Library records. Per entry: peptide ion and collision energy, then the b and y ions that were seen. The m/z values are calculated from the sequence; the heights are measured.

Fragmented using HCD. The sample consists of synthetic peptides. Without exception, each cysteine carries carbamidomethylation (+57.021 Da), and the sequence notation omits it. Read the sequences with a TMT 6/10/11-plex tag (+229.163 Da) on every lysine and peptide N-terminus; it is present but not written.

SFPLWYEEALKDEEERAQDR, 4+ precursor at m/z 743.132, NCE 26
175.119 45 y1
323.175 10 y5^2+
387.696 29 y6^2+
452.218 13 y7^2+
464.271 10 b2
516.739 55 y8^2+
563.630 13 y12^3+
606.645 16 y13^3+
674.407 26 b4
704.013 10 y15^3+
752.881 3 y10^2+
766.040 6 y16^3+
827.762 6 b16^3+
836.085 10 y18^3+
844.942 3 y12^2+
860.487 16 b5
909.463 13 y13^2+
932.469 100 b19^3+
969.524 52 b12^2+
973.984 10 y14^2+
1034.046 6 b13^2+
1098.567 16 b14^2+
1148.556 6 y16^2+
1163.088 6 b15^2+

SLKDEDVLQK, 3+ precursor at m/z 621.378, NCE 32
317.202 4 b1
376.276 15 y1
394.276 4 b3^2+
430.286 2 b2
451.789 49 b4^2+
504.334 19 y2
516.310 12 b5^2+
573.824 100 b6^2+
617.418 17 y3
623.358 23 b7^2+
679.900 20 b8^2+
716.487 32 y4
716.924 4 y8^2+
743.930 13 b9^2+
773.466 7 y9^2+
831.514 8 y5
902.571 2 b4
960.556 16 y6
1031.614 1 b5
1075.583 3 y7
1146.641 6 b6
1245.709 3 b7
1358.793 3 b8

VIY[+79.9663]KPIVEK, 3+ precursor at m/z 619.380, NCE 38
329.239 76 b1
376.276 52 y1
442.323 30 b2
505.318 50 y2
521.809 51 b4^2+
570.335 4 b5^2+
586.394 25 y6^2+
604.387 72 y3
626.877 47 b6^2+
676.411 23 b7^2+
685.352 11 b3
707.909 24 y7^2+
717.471 9 y4
740.933 22 b8^2+
764.451 63 y8^2+
814.524 100 y5
1042.610 3 b4

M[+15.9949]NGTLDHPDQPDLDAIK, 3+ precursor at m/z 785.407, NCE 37
376.276 93 y1
377.206 4 b1
489.360 40 y2
491.249 2 b2
500.797 7 y7^2+
507.747 13 b7^2+
548.270 2 b3
560.397 91 y3
613.787 25 b9^2+
649.318 11 b4
670.867 9 y10^2+
675.424 47 y4
677.817 10 b10^2+
739.396 4 y11^2+
762.402 8 b5
783.856 3 b12^2+
788.508 36 y5
853.452 2 y13^2+
877.429 54 b6
897.912 2 b14^2+
903.535 19 y6
932.486 8 y15^2+
989.508 3 y16^2+
1000.588 100 y7
1014.488 16 b7
1128.646 7 y8
1243.673 7 y9
1340.726 16 y10

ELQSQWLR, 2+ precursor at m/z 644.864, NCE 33
175.119 100 y1
288.203 9 y2
359.213 48 b1
472.297 19 b2
474.282 5 y3
600.355 25 b3
602.341 3 y4
687.387 13 b4
689.373 8 y5
815.446 36 b5
817.432 8 y6
930.516 17 y7
1001.525 13 b6
1114.609 7 b7

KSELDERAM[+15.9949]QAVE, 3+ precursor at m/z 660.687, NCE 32
148.060 29 y1
247.129 18 y2
294.218 10 b1^2+
337.734 6 b2^2+
402.255 27 b3^2+
458.797 8 b4^2+
516.310 100 b5^2+
580.832 10 b6^2+
587.428 2 b1
658.882 5 b7^2+
694.401 2 b8^2+
767.919 2 b9^2+
831.948 4 b10^2+
867.466 12 b11^2+
917.001 3 b12^2+
949.441 7 y8
1031.614 3 b5
1064.468 1 y9
1177.552 1 y10

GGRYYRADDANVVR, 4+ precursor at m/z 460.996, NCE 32
175.119 34 y1
187.132 2 y3^2+
244.153 2 y4^2+
250.661 11 b3^2+
274.187 15 y2
328.186 5 b6^3+
332.192 1 b4^2+
344.213 2 b2
373.256 11 y3
390.207 100 b8^3+
413.724 3 b5^2+
428.549 94 b9^3+
452.228 7 b10^3+
487.299 16 y4
490.243 38 b11^3+
508.268 2 y9^2+
523.265 25 b12^3+
556.288 11 b13^3+
558.336 39 y5
584.807 3 b8^2+
589.799 3 y10^2+
642.320 2 b9^2+
671.331 8 y11^2+
673.363 28 y6
677.839 3 b10^2+
734.860 18 b11^2+
784.394 5 b12^2+
859.427 1 y8

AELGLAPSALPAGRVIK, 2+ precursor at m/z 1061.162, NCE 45
301.207 47 b1
376.276 33 y1
430.250 89 b2
489.360 15 y2
543.334 33 b3
588.428 9 y3
600.355 100 b4
713.440 38 b5
744.529 1 y4
784.477 26 b6
801.551 3 y5
872.588 2 y6
968.561 3 b8
969.641 12 y7
1039.599 3 b9
1082.725 3 y8
1152.683 3 b10
1153.762 4 y9
1240.794 2 y10
1337.847 20 y11
1408.884 7 y12
1521.968 2 y13
1578.989 5 y14
1692.073 1 y15

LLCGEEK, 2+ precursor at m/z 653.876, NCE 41
343.254 100 b1
376.276 62 y1
456.338 34 b2
505.318 34 y2
616.369 17 b3
634.361 5 y3
691.382 53 y4
802.433 20 b5
851.413 41 y5
931.476 14 b6
964.497 37 y6